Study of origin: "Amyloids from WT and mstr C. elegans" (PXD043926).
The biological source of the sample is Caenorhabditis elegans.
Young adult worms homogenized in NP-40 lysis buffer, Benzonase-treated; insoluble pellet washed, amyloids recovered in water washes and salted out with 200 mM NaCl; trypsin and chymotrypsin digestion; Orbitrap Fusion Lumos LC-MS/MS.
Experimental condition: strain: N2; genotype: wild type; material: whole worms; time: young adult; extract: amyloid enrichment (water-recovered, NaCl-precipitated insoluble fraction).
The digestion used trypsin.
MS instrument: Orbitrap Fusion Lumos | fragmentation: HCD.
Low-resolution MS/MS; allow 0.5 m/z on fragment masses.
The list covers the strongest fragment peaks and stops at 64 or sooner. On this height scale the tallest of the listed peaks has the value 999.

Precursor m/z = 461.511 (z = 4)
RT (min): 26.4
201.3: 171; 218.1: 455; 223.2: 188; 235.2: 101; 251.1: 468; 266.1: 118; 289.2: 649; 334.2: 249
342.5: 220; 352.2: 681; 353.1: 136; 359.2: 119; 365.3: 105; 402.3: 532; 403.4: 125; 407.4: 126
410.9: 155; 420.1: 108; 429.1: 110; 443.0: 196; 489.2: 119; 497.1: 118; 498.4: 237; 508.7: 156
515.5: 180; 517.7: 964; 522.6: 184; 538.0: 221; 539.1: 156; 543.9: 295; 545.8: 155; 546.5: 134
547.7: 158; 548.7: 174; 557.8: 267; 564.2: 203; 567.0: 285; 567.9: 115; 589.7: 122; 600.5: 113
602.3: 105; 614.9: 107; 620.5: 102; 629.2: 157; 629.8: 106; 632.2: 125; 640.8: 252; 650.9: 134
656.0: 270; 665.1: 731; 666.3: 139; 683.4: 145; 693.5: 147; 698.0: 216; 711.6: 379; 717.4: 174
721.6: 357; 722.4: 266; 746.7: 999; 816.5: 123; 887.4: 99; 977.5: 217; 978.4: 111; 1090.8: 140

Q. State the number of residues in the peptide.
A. Peptide length = 16 residues.

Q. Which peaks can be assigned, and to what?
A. 218.1 [y2] | 289.2 [y3] | 402.3 [y4] | 515.5 [y5] | 517.7 [y9(2+)] | 567.0 [y10(2+)] | 698.0 [y12(2+)] | 746.7 [y13(2+)] | 352.2 [b3] | 564.2 [b5] | 547.7 [b9(2+)] | 629.8 [b10(2+)] | 665.1 [b11(2+)] | 721.6 [b12(2+)] | 498.4 [y5-NH3] | 334.2 [b3-H2O] | 620.5 [b10-H2O(2+)] | 656.0 [b11-H2O(2+)] | 353.1 [b3 isotope] | 403.4 [y4 isotope]

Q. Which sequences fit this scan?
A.
1. TLHPDFVQRYAILAAK, confident